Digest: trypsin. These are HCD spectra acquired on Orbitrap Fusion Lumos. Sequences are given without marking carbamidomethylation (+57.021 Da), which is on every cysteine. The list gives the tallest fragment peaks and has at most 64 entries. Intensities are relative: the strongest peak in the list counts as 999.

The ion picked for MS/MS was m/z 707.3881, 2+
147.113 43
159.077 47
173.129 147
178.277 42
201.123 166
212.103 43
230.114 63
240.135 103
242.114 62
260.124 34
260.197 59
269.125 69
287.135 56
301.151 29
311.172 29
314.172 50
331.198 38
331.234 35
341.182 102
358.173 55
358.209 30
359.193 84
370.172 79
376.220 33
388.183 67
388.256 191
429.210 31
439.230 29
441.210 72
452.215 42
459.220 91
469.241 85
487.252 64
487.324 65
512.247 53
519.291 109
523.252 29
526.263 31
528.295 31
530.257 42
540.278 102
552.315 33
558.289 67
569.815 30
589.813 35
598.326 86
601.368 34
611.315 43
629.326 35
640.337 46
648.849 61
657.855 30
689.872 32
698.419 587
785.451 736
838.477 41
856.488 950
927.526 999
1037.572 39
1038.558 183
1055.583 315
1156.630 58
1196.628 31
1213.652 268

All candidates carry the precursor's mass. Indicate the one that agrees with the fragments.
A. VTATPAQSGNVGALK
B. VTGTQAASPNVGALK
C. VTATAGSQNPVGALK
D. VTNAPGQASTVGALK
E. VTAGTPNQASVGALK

B.

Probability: 0.99
Peak assignments: 147.11 y1, 159.08 int TG, 173.13 a2, 201.12 b2, 212.10 int PN, 230.11 int TQ, 240.14 b3-H2O, 242.11 int TGT-H2O, 260.12 int TGT, 260.20 y2, 269.13 int GTQ-H2O, 287.14 int GTQ, 301.15 int TQA, 311.17 int PNV, 331.20 a4, 331.23 y3, 341.18 b4-H2O, 358.17 int GTQA, 359.19 b4, 370.17 int ASPN, 388.18 int TGTQ, 388.26 y4, 439.23 int PNVGA, 469.24 b5-H2O, 487.25 b5, 487.32 y5, 519.29 y11-H2O^2, 528.30 y11^2, 540.28 b6-H2O, 552.32 int PNVGAL, 558.29 b6, 569.82 y12-H2O^2, 598.33 y13-H2O^2, 601.37 y6, 611.32 b7-H2O, 629.33 b7, 648.85 y14-H2O^2, 657.86 y14^2, 698.42 y7, 785.45 y8, 838.48 y9-H2O, 856.49 y9, 927.53 y10, 1037.57 y11-H2O, 1038.56 y11-NH3, 1055.58 y11, 1156.63 y12, 1196.63 y13-NH3, 1213.65 y13